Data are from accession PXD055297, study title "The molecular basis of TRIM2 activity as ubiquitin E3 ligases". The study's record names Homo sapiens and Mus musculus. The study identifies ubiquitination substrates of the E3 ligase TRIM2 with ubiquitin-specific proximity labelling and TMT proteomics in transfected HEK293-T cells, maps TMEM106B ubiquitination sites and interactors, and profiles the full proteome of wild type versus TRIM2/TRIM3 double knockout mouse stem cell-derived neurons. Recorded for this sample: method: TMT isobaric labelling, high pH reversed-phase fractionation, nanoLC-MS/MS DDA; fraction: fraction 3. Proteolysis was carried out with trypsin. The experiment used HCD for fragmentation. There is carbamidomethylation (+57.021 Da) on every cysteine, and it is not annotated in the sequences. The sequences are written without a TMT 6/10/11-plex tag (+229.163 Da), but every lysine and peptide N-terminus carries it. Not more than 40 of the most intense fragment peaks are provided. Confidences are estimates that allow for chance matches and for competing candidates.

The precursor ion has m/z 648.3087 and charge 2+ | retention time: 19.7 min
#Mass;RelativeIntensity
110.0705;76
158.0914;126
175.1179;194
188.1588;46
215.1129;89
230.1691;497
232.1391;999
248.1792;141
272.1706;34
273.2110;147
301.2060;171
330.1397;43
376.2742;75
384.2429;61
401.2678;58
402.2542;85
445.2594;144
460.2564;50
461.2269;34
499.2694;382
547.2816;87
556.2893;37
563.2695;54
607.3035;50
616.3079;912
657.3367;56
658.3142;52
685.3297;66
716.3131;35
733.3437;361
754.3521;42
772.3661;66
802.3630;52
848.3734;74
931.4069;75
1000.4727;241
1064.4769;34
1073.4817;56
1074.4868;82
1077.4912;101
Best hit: AM[+15.9949]N[+0.9840]GESLDGR (99%)
Modified residues: oxidation on M2 and deamidation on N3
Molecular formula: C48[13C]4H87N14[15N]O21S
Calculated mass: 1294.6026 Da
Cleavages seen: 7 of 9
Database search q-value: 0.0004
Stretches of unproven order: G4-E5, L7-D8
Fragment annotation:
158.0914	y1-NH3
175.1179	y1
215.1129	y2-NH3
230.1691	intact tag
232.1391	y2
273.2110	a1
301.2060	b1
330.1397	y3-NH3
384.2429	b2-CH4SO
460.2564	y4
499.2694	b3-CH4SO
547.2816	y5
556.2893	b4-CH4SO
563.2695	b3
616.3079	precursor-CH4SO++
658.3142	y6-H2O
685.3297	b5-CH4SO
716.3131	y7-NH3
733.3437	y7
772.3661	b6-CH4SO
848.3734	y8
931.4069	y9-CH4SO
1000.4727	b8-CH4SO
1064.4769	b8